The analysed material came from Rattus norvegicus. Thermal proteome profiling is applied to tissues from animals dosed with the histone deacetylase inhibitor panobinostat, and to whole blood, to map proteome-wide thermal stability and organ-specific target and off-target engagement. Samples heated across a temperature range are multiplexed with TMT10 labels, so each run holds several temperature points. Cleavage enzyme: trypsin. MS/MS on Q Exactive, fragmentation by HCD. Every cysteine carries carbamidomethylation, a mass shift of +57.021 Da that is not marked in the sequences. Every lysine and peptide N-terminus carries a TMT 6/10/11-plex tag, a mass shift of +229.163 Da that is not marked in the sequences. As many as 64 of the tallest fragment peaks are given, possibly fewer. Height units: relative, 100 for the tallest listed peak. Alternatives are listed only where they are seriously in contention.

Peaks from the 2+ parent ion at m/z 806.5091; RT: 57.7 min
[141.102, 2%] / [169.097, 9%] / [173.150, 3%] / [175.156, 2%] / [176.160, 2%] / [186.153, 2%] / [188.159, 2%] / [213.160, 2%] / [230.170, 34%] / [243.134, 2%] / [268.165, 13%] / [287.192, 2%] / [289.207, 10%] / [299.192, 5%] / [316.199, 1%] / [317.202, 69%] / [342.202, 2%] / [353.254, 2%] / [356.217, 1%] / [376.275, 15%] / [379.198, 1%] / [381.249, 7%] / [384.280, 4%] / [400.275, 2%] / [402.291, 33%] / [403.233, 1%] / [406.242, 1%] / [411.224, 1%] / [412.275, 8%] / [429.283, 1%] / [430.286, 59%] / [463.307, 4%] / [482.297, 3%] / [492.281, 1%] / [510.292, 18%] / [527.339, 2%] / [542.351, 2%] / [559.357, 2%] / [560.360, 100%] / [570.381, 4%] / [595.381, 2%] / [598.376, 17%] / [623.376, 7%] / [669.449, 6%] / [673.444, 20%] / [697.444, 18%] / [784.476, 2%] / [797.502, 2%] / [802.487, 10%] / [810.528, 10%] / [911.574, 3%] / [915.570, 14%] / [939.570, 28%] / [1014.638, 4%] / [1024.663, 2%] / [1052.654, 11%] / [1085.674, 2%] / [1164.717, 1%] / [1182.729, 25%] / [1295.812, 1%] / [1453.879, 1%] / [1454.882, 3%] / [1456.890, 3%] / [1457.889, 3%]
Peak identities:
560.360 y3
317.202 b1
430.286 b2
230.170 tag ion
402.291 a2
939.570 b7
1182.729 y9
673.444 y4
697.444 b5
510.292 int. PAVLE
598.376 b4
376.275 y1
915.570 y6
268.165 int. PAV
1052.654 b8
802.487 y5
289.207 a1
810.528 b6
169.097 int. PA
412.275 b2-18
623.376 int. PAVLEI
381.249 int. IPAV
669.449 a5
1014.638 y7
570.381 a4
463.307 y2
911.574 a7
1085.674 y8
243.134 int. LE
542.351 y3-18
797.502 precursor-18^2+
527.339 b3
342.202 int. VLE
1024.663 a8
784.476 y5-18
141.102 int. PA-28
213.160 int. VL
1164.717 y9-18
356.217 int. LEI
1295.812 y10
Leading candidate: SIPAVLEIPSK (confidence 99%)
Modified residues: only the fixed ones | Molecular formula: C69[13C]8H132N14[15N]2O20 | Precursor mass error: +1.5 ppm | Backbone bonds with an ion: 10 of 10 | Neutral mass: 1611.004 Da